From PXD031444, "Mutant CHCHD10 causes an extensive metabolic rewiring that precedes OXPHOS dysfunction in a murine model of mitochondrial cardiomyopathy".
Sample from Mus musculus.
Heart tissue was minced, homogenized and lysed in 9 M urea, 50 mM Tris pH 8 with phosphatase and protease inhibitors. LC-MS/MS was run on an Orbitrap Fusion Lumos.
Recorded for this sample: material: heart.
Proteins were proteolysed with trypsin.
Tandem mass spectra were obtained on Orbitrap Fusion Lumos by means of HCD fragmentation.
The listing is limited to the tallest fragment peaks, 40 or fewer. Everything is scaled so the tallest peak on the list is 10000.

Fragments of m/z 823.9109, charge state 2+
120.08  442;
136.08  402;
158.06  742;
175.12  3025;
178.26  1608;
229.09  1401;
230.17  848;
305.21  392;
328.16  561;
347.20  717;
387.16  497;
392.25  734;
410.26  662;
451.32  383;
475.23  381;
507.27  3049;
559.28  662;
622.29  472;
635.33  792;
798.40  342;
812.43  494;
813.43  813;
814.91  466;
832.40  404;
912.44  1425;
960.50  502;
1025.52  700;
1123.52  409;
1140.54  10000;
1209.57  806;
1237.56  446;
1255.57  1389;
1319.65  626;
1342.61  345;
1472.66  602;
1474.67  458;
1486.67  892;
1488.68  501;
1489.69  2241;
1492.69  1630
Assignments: y1 +R (175.12) | y4 +AND (475.23) | y5 +F (622.29) | y10 (1140.54) | y11 +N(+0.98) (1255.57) | b1 +(+304.21)-S (392.25) | b2 +N(+0.98) (507.27) | b4 +GA (635.33) | b5 +Y (798.40) | b6 +N (912.44) | b7 +I (1025.52) | y3-NH3 (387.16) | y7-NH3 (832.40) | y10-NH3 (1123.52) | y11-H2O (1237.56) | prec-H2O++ (814.91) | imm F (120.08) | imm Y (136.08) | tag ion (305.21)
Candidate peptides: {"(+304.21)-SN(+0.98)GAYNIFANDR": "firm, 99%"}
PTMs: a TMTpro tag on the N-terminus and deamidation on N2 | Molecular formula: C65[13C]7H108N18[15N]2O24 | Calculated monoisotopic mass: 1645.8021 Da | Cleavages seen: 8 of 11 | From protein: Nidogen-1 (Nid1, P10493) | Protein's organism: Mus musculus | Residues the ladder does not order: G3-A4, A9-D11